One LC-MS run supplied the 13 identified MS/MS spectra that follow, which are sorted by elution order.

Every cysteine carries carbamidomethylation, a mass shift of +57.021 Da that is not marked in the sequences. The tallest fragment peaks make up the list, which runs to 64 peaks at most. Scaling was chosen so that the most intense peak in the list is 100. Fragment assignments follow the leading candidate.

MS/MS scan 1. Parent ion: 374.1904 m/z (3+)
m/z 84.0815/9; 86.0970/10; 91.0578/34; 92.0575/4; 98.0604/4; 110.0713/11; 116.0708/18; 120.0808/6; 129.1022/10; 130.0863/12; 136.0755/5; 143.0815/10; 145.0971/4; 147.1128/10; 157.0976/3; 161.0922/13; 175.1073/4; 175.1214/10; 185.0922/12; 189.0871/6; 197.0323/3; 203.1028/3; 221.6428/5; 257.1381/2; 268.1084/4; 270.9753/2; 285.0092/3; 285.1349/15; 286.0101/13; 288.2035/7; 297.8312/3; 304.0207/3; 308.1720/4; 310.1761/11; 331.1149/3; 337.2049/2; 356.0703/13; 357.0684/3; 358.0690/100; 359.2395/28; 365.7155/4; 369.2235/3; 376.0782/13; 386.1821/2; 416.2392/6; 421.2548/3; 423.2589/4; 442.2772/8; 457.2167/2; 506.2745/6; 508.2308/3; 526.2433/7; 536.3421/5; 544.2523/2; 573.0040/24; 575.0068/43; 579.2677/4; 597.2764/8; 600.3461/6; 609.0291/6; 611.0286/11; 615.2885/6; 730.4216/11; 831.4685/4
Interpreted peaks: y1 at 175.12; y2 at 288.20; y3 at 359.24; y4 at 506.27; b2 at 285.13; b3 at 386.18; b4 at 457.22; b5 at 544.25; b6 at 615.29; y4-CH4SO at 442.28; y6-CH4SO at 600.35; b5-H2O at 526.24; b6-H2O at 597.28; a2 at 257.14; imm(L/I) at 86.10; imm(H) at 110.07; imm(F) at 120.08
Potential peptides:
* FHTASAM(ox)AIR, confident, 99%
Likely also present: STTTGHLIYK/3 at m/z 374.20, with y1 at 147.11; b2 at 189.09; y2 at 310.18; y3 at 423.26; y4 at 536.34; y6 at 730.42; y7 at 831.47

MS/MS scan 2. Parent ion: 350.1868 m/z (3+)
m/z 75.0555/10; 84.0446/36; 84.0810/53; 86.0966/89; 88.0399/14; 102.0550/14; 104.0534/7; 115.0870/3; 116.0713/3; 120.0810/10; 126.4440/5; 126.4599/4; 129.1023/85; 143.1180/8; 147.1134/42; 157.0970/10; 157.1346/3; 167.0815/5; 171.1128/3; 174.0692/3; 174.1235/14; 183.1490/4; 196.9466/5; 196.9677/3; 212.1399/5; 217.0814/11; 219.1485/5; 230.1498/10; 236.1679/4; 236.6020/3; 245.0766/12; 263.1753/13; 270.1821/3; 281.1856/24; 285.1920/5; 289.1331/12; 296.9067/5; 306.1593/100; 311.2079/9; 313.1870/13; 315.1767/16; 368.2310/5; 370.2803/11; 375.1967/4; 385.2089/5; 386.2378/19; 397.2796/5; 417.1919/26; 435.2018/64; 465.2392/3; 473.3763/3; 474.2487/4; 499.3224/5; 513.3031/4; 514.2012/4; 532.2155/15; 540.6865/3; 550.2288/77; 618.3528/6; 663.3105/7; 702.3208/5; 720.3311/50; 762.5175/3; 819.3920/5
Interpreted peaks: y2 at 306.16; y3 at 435.20; y4 at 550.23; y5 at 663.31; y6 at 720.33; y7 at 819.39; y8²⁺ at 474.25; b2 at 230.15; b4 at 386.24; b5 at 499.32; y2-NH3 at 289.13; y3-H2O at 417.19; y4-H2O at 532.22; y6-H2O at 702.32; y8-H2O²⁺ at 465.24; b2-H2O at 212.14; b3-H2O at 311.21; b4-H2O at 368.23; int(VG-CO) at 129.10; int(GL-CO) at 143.12; int(VG) at 157.10; int(GL) at 171.11; int(DE-CO) at 217.08; int(DE) at 245.08; int(VGL) at 270.18; int(KVG) at 285.19; int(VGLD) at 385.21; imm(E-H2O) at 84.04; imm(K-NH3) at 84.08; imm(L/I) at 86.10; imm(D) at 88.04; imm(E) at 102.06; imm(M) at 104.05
Potential peptides:
* TKVGLDEMR, confident, 99%

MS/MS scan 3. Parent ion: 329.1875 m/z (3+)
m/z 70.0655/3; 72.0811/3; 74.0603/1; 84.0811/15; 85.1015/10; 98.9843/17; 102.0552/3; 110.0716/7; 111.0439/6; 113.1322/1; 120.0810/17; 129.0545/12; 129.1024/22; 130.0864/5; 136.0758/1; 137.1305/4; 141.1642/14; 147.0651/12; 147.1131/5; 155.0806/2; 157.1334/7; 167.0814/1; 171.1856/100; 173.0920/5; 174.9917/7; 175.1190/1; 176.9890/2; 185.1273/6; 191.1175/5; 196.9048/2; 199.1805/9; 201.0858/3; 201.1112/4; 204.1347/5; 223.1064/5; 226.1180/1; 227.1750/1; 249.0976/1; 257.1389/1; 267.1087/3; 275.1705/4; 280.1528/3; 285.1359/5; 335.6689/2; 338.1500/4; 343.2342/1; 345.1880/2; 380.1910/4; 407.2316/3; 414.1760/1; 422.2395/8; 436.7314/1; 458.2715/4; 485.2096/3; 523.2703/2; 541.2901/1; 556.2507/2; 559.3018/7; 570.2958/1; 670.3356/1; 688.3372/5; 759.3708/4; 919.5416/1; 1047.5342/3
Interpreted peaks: y1 at 147.11; y1²⁺ at 74.06; y5 at 688.34; y6 at 759.37; y6²⁺ at 380.19; y7²⁺ at 436.73; b2 at 227.18; y1-H2O at 129.10; y1-NH3 at 130.09; y5-H2O at 670.34; y5-H2O²⁺ at 335.67; a2 at 199.18; imm(K-NH3) at 84.08; imm(E) at 102.06; imm(H) at 110.07
Potential peptides:
* LIAHM(ox)KEK, fairly confident, 90%

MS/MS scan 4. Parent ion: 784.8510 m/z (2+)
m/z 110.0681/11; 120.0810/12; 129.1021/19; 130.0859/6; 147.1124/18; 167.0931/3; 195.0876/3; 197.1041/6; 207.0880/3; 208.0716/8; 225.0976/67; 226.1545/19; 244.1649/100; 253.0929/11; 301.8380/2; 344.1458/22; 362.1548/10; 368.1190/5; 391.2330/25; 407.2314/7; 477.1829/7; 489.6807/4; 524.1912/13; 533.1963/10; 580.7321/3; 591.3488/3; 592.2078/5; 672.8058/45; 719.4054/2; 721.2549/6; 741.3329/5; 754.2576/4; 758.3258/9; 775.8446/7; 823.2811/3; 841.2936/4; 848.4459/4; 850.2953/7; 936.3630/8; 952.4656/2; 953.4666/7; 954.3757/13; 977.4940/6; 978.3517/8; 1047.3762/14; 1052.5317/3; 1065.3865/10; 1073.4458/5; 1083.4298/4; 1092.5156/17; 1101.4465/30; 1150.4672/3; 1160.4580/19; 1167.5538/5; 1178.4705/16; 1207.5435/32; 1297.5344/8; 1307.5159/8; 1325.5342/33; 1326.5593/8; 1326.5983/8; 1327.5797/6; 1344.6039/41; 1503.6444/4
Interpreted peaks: y1 at 147.11; y2 at 244.16; y3 at 391.23; y5 at 591.35; y6 at 719.41; y7 at 848.45; y8 at 977.49; y9 at 1092.52; y10 at 1207.54; y11 at 1344.60; y11²⁺ at 672.81; y12²⁺ at 741.33; b2 at 225.10; b3 at 362.15; b4 at 477.18; b5 at 592.21; b6 at 721.25; b7 at 850.30; b8 at 978.35; b8²⁺ at 489.68; b9 at 1065.39; b9²⁺ at 533.20; b10 at 1178.47; b11 at 1325.53; y1-H2O at 129.10; y1-NH3 at 130.09; y2-H2O at 226.15; y11-H2O at 1326.60; y11-NH3 at 1327.58; b2-H2O at 207.09; b3-H2O at 344.15; b9-H2O at 1047.38; b9-H2O²⁺ at 524.19; b10-H2O at 1160.46; b10-H2O²⁺ at 580.73; b11-H2O at 1307.52; a2 at 197.10; a10 at 1150.47; a11 at 1297.53; p-H2O²⁺ at 775.84; int(HD) at 253.09; int(HDD) at 368.12; imm(F) at 120.08
Potential peptides:
* SHHDDEEQSLFPK, confident, 99%

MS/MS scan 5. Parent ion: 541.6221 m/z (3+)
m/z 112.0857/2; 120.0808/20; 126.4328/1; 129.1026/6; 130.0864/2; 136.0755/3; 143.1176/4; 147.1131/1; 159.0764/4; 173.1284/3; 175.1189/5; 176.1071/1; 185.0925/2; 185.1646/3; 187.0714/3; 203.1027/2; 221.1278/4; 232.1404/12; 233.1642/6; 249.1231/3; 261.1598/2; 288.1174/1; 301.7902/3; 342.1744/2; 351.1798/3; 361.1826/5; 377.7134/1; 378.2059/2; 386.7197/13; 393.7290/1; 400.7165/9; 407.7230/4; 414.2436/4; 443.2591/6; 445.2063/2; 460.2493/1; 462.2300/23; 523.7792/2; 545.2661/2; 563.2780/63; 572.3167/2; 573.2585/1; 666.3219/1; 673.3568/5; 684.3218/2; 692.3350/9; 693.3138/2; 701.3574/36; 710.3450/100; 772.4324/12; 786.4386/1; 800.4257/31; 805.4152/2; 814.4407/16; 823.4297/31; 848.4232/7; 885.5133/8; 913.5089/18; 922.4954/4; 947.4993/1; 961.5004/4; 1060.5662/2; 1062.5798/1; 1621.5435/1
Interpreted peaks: y1 at 175.12; y2 at 232.14; y3 at 361.18; y4 at 462.23; y5 at 563.28; y6 at 710.35; y7 at 823.43; y8 at 922.50; b3 at 414.24; b5 at 572.32; b6 at 701.36; b6²⁺ at 351.18; b7 at 800.43; b7²⁺ at 400.72; b8 at 913.51; y4-NH3 at 445.21; y5-H2O at 545.27; y6-H2O at 692.34; y6-NH3 at 693.31; y7-H2O at 805.42; b6-H2O²⁺ at 342.17; a7 at 772.43; a8 at 885.51; int(TG) at 159.08; int(TT-H2O) at 185.09; int(GE) at 187.07; int(TT) at 203.10; int(FT-CO) at 221.13; int(LF-CO) at 233.16; int(FT) at 249.12; int(LF) at 261.16; int(ETG) at 288.12; imm(R-NH3) at 112.09; imm(F) at 120.08
Potential peptides:
* RKETGEVLFTTEGR, confident, 99%

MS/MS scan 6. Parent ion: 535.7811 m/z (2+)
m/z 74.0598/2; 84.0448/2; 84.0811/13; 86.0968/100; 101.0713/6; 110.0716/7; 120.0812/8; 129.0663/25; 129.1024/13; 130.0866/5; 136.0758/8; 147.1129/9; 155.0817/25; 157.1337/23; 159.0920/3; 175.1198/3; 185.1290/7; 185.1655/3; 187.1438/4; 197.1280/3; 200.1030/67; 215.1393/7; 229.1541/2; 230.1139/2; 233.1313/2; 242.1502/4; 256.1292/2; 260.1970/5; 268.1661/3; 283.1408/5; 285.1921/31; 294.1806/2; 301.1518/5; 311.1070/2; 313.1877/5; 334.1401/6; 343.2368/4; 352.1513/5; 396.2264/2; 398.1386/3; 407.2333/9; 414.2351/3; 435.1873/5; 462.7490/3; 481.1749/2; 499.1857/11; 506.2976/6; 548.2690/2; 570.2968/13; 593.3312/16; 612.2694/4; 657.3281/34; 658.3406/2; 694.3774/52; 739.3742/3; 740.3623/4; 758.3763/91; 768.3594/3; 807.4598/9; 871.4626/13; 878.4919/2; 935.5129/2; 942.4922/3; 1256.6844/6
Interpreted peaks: y1 at 147.11; y2 at 260.20; y3 at 407.23; y4 at 570.30; y5 at 657.33; y6 at 758.38; y7 at 871.46; y8 at 942.49; b2 at 129.07; b3 at 200.10; b4 at 313.19; b5 at 414.24; y1-H2O at 129.10; y1-NH3 at 130.09; y3-CH4SO at 343.24; y4-CH4SO at 506.30; y5-CH4SO at 593.33; y6-CH4SO at 694.38; y6-H2O at 740.36; y7-CH4SO at 807.46; y8-H2O²⁺ at 462.75; b5-H2O at 396.23; a2 at 101.07; a4 at 285.19; int(AI-CO) at 157.13; int(AI) at 185.13; int(IT-CO) at 187.14; int(IT-H2O) at 197.13; int(IT) at 215.14; int(GAI) at 242.15; int(YM(ox)) at 311.11; int(TSY-H2O) at 334.14; int(TSY) at 352.15; int(SYM(ox)) at 398.14; int(TSYM(ox)) at 499.19; imm(T) at 74.06; imm(K-NH3) at 84.08; imm(L/I) at 86.10; imm(Y) at 136.08
Potential peptides:
* AGAITSYM(ox)IK, confident, 99%

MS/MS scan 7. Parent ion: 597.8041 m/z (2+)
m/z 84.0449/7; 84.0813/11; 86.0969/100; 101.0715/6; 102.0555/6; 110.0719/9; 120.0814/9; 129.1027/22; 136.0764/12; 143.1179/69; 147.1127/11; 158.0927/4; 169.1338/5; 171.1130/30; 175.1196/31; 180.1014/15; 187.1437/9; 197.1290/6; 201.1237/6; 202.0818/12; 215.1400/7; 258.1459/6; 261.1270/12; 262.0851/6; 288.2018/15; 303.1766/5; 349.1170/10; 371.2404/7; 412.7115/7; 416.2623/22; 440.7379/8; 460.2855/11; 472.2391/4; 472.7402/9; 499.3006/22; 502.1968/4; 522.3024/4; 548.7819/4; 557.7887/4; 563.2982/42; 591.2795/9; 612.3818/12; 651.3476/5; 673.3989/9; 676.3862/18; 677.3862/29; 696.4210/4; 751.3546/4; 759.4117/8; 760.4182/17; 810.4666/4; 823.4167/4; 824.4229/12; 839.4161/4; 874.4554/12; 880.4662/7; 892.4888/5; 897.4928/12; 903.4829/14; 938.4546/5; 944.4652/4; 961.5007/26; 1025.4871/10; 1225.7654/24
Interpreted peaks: y1 at 175.12; y2 at 288.20; y3 at 416.26; y4 at 563.30; y5 at 676.39; y6 at 823.42; b2 at 171.11; b3 at 258.15; y1-NH3 at 158.09; y4-CH4SO at 499.30; y5-CH4SO at 612.38; b5-NH3 at 502.20; a2 at 143.12; int(LS) at 201.12; int(SN) at 202.08; int(M(ox)I) at 261.13; int(NM(ox)) at 262.09; int(SNM(ox)) at 349.12; imm(Q-NH3) at 84.04; imm(L/I) at 86.10; imm(Q) at 101.07
Potential peptides:
* GLSNM(ox)IM(ox)QLR, confident, 99%

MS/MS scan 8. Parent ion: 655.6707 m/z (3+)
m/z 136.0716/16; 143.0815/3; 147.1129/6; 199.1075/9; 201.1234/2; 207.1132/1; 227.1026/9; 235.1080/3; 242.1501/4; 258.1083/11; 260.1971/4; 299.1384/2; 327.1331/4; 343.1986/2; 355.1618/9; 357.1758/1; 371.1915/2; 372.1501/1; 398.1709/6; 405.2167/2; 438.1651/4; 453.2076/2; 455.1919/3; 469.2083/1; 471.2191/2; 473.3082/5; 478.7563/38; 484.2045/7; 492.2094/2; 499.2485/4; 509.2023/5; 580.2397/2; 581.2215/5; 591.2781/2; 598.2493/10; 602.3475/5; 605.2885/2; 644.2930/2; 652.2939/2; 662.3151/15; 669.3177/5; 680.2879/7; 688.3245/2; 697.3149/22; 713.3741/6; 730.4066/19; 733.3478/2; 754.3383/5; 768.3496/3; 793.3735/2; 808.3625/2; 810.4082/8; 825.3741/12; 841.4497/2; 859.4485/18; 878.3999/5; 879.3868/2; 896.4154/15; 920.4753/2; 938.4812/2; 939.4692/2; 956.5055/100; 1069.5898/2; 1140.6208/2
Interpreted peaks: y1 at 147.11; y2 at 260.20; y4 at 473.31; y5 at 602.35; y6 at 730.41; y7 at 859.45; y8 at 956.51; y8²⁺ at 478.76; y9 at 1069.59; y10 at 1140.62; b2 at 143.08; b3 at 258.11; b4 at 371.19; b5 at 499.25; b6 at 662.32; b7 at 825.37; b8 at 896.42; y8-NH3 at 939.47; b8-H2O at 878.40; b8-NH3 at 879.39; a4 at 343.20; int(PE-CO) at 199.11; int(YA-CO) at 207.11; int(PE) at 227.10; int(YA) at 235.11; int(LQ) at 242.15; int(YY-CO) at 299.14; int(YY) at 327.13; int(PEQ) at 355.16; int(DLQ) at 357.18; int(QEN) at 372.15; int(YYA) at 398.17; int(QYY) at 455.19; int(QENV) at 471.22; int(PEQE) at 484.20; int(PEQEN) at 598.25; int(PEQENV) at 697.31
Potential peptides:
* AADLQYYAIPEQENVIK, confident, 99%

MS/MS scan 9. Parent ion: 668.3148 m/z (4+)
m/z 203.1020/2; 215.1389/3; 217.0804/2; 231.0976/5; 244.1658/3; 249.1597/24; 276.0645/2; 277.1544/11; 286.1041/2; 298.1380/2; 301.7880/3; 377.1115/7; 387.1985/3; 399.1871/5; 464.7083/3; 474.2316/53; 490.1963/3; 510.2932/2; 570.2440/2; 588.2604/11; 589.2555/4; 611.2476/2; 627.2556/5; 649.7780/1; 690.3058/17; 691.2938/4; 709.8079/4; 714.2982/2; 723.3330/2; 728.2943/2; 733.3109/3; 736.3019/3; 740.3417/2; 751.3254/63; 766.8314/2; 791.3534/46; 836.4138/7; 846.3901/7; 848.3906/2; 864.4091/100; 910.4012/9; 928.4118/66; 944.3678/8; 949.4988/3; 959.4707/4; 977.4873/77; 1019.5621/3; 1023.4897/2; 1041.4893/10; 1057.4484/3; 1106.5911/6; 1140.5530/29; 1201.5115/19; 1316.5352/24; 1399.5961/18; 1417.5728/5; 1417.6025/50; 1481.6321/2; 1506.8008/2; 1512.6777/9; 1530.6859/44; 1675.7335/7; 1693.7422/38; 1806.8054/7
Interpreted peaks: y3 at 387.20; y4 at 474.23; y5 at 589.26; y6 at 690.31; y7 at 791.35; y8 at 928.41; y8²⁺ at 464.71; y9 at 1041.49; y10 at 1201.51; y11 at 1316.54; y12 at 1417.60; y13 at 1530.69; y14 at 1693.74; y15 at 1806.81; b6 at 588.26; b7 at 751.33; b8 at 864.41; b9 at 977.49; b10 at 1140.55; y8-H2O at 910.40; y9-H2O at 1023.49; y11-H2O²⁺ at 649.78; y12-H2O at 1399.60; y13-H2O at 1512.68; y14-H2O at 1675.73; b6-H2O at 570.24; b7-H2O at 733.31; b8-H2O at 846.39; b9-H2O at 959.47; a7 at 723.33; a8 at 836.41; a9 at 949.50; int(TT) at 203.10; int(LT) at 215.14; int(TD) at 217.08; int(YL-CO) at 249.16; int(DC) at 276.06; int(YL) at 277.15; int(TDC) at 377.11; int(LTDC) at 490.20
Potential peptides:
* KGTDEGYLLYLTDCIHTTDSPDR, confident, 99%

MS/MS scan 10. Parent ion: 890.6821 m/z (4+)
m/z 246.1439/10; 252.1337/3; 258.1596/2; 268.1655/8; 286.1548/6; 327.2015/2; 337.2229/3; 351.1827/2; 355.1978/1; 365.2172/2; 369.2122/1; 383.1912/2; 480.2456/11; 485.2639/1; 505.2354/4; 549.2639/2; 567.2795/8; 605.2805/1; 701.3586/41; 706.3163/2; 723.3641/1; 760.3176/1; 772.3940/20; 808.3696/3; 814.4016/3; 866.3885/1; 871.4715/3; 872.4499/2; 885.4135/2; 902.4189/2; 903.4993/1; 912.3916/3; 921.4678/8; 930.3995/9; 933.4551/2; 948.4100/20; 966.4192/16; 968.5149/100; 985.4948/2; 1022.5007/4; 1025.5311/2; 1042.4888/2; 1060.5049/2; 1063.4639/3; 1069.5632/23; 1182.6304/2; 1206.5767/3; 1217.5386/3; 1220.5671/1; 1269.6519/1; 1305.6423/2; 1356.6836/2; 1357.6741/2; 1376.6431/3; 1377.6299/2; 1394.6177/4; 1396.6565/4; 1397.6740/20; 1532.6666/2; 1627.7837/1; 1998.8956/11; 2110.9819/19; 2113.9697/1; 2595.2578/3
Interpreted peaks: y5 at 505.24; y7 at 701.36; y7²⁺ at 351.18; y8 at 772.39; y9 at 871.47; y10 at 968.51; y11 at 1069.56; b11 at 966.42; b12 at 1063.46; b14 at 1217.54; b11-CH4SO at 902.42; b11-H2O at 948.41; int(PPG) at 252.13; int(PGI) at 268.17; int(PSGI) at 355.20; int(PPGI) at 365.22; int(TPVA) at 369.21; int(PGID) at 383.19; int(PPGID) at 480.25; int(PPGIDS) at 567.28
Potential peptides:
* GGIGSSTSM(ox)TAPPGIDSPSGITSESSLTPVAPVSGDAR, fairly confident, 90%

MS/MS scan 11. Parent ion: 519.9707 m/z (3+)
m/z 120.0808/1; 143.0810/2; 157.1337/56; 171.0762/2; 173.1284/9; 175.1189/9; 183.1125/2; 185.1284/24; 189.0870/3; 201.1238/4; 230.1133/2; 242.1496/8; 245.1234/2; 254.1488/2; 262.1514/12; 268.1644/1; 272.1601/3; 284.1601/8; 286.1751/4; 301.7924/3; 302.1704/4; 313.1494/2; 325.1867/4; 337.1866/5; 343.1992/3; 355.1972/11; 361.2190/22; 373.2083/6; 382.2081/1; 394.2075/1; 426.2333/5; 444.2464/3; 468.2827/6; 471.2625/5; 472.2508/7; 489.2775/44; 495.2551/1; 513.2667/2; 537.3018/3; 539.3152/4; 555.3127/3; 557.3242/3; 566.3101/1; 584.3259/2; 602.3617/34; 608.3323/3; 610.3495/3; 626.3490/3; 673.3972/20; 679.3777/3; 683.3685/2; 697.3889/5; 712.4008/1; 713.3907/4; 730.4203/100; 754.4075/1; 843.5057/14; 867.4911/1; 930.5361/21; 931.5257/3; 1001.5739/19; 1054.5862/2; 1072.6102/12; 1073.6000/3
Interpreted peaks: y1 at 175.12; y2 at 262.15; y3 at 361.22; y4 at 489.28; y5 at 602.36; y6 at 673.40; y7 at 730.42; y8 at 843.51; y9 at 930.54; y10 at 1001.57; y11 at 1072.61; b2 at 185.13; b3 at 286.18; b4 at 373.21; b6 at 557.32; y2-NH3 at 245.12; y4-H2O at 471.26; y4-NH3 at 472.25; y7-NH3 at 713.39; b3-H2O at 268.16; b4-H2O at 355.20; b5-H2O at 468.28; b6-H2O at 539.32; b7-H2O at 610.35; b8-H2O at 697.39; b10-H2O at 867.49; a2 at 157.13; int(AA) at 143.08; int(TS-H2O) at 171.08; int(SI-CO) at 173.13; int(SI-H2O) at 183.11; int(TS) at 189.09; int(SI) at 201.12; int(AAS) at 230.11; int(LQ) at 242.15; int(SIA-H2O) at 254.15; int(SIA) at 272.16; int(ITS-H2O) at 284.16; int(ITS) at 302.17; int(SIAA) at 343.20
Potential peptides:
* AITSIAASLGALQVSR, confident, 99%

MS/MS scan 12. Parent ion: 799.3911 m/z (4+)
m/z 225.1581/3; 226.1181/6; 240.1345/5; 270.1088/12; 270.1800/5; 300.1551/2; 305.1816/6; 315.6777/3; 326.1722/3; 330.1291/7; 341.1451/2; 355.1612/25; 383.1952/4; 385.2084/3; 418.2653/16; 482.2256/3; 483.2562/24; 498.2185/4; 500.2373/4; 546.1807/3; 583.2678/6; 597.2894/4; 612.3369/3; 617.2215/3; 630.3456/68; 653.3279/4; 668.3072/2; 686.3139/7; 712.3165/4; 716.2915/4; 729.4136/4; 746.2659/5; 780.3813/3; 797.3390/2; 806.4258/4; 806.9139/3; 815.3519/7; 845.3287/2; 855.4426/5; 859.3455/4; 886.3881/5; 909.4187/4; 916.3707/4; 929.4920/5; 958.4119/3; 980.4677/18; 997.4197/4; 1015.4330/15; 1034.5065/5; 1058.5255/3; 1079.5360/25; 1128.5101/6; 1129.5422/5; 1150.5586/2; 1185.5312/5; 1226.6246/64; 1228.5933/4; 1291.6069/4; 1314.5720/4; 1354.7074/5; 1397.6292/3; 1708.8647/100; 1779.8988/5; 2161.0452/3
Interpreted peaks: y3 at 305.18; y4 at 418.27; y6 at 630.35; y6²⁺ at 315.68; y7 at 729.41; y9 at 929.49; y10 at 1058.53; y12 at 1226.62; y13 at 1354.71; y16²⁺ at 806.43; y17 at 1708.86; y18 at 1779.90; b3 at 270.18; b4 at 385.21; b5 at 500.24; b6 at 686.31; b7 at 815.35; b8 at 886.39; b9 at 1015.43; b10 at 1128.51; b11 at 1185.53; b12 at 1314.57; y6-H2O at 612.34; b5-H2O at 482.23; b6-H2O at 668.31; b7-H2O at 797.34; b9-H2O at 997.42; b13-H2O at 1397.63; int(APG) at 226.12; int(ELG) at 300.16; int(PDL) at 326.17; int(VDD) at 330.13; int(PGAE) at 355.16; int(PGAEK) at 483.26; int(PAEEA) at 498.22; int(DDWE) at 546.18; int(PAEEAV) at 597.29
Potential peptides:
* GIVDDWEAELGETAPGAEKPAEEAVPDLSAK, confident, 99%

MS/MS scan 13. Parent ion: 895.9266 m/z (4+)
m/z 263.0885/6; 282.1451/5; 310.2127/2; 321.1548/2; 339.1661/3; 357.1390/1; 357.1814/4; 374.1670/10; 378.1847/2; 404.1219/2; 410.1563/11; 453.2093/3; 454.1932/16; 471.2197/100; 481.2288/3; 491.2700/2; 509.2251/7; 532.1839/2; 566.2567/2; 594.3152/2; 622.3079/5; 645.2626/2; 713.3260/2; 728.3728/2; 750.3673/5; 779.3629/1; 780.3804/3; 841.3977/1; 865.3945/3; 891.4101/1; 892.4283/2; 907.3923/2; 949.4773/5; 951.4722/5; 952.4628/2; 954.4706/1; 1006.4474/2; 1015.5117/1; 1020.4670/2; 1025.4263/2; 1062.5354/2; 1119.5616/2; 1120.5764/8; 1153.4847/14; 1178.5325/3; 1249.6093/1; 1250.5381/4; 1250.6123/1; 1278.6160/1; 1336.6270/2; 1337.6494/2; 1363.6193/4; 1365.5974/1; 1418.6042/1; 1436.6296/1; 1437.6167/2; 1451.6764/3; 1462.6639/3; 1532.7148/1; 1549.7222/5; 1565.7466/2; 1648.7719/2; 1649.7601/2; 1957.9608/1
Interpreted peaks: y4 at 374.17; y5 at 471.22; y16 at 1648.77; b2 at 263.09; b3 at 410.16; b4 at 509.23; b5 at 622.31; b6 at 750.37; b7 at 865.39; b8 at 1025.43; b9 at 1153.48; b10 at 1250.54; b11 at 1363.62; y4-NH3 at 357.14; y5-H2O at 453.21; y5-NH3 at 454.19; a4 at 481.23; a5 at 594.32; int(PPS) at 282.15; int(PLV) at 310.21; int(PPSG) at 339.17; int(MFV) at 378.18; int(QDC) at 404.12; int(MFVL) at 491.27; int(QDCQ) at 532.18
Potential peptides:
* MMFVLQDCQPLVVGGQEYKEDLGTNSGLPPSGN, fairly confident, 90%

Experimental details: Organism of origin: Sordaria macrospora. Experimental condition: strain: R19027 (wild type); genotype: wild type; genome: PRJNA391581; material: mycelium; time: 7 days; medium: BMM liquid medium; method: trypsin digestion, pH 8. The digest was prepared with trypsin.